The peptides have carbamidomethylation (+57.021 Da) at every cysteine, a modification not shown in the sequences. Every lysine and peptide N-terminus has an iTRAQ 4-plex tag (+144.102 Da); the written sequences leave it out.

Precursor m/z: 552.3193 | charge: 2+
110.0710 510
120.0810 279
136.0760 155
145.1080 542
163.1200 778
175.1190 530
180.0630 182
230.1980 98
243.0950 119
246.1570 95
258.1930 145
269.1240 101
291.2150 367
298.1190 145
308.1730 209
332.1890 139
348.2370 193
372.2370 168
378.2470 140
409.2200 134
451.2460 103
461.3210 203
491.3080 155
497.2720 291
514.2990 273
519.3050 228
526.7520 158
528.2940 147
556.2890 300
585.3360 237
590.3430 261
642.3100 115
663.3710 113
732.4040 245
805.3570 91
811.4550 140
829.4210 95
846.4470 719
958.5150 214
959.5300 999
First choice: LNFAPLER
Assignment confidence: 0.99
Modifications: only the fixed ones | Chemical formula: C48[13C]3H82N13[15N]O13 | Monoisotopic mass: 1102.6257 Da | Precursor error: -1.5 ppm | Share of listed intensity explained: 42% | Bonds covered: 5 of 7 | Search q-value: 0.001 | Organism: Mus musculus | Precursor neutral mass: 1102.624 Da
Peak annotations: 846.4470 (y7) | 145.1080 (tag ion) | 175.1190 (y1) | 497.2720 (y4-NH3) | 120.0810 (F immonium) | 514.2990 (y4) | 590.3430 (b4) | 732.4040 (y6) | 585.3360 (y5) | 519.3050 (b3) | 372.2370 (b2) | 491.3080 (a3) | 258.1930 (b1) | 230.1980 (a1) | 829.4210 (y7-NH3)

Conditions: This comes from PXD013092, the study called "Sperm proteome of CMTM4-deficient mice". The sample under study is from Mus musculus. The sample: material: sperm; itraq mix: Cmtm4 knockout and wild type. The sample was digested using trypsin. MS instrument: Q Exactive.